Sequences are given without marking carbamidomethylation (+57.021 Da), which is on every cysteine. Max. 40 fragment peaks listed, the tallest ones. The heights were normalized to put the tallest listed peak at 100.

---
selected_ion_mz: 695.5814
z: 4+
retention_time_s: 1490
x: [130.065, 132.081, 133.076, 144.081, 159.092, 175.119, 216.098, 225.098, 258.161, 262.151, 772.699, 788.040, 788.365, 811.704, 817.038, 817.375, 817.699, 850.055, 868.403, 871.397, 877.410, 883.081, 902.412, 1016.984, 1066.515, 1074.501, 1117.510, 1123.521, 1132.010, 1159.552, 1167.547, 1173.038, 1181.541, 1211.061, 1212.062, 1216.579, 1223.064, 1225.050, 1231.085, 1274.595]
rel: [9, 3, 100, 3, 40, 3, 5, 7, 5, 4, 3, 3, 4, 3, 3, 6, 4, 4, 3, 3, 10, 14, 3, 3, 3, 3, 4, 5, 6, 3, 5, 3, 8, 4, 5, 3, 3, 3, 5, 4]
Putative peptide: unidentified
Measured neutral mass: 2778.296 Da

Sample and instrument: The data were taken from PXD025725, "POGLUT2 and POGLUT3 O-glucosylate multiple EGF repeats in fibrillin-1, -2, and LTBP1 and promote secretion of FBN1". The sample comes from Homo sapiens. Experimental condition: strain: HEK293T; material: recombinant protein purified from conditioned medium; genotype: wild type; protein: FBN1 C-terminal fragment. The protease here was trypsin. Setup: Q Exactive, HCD.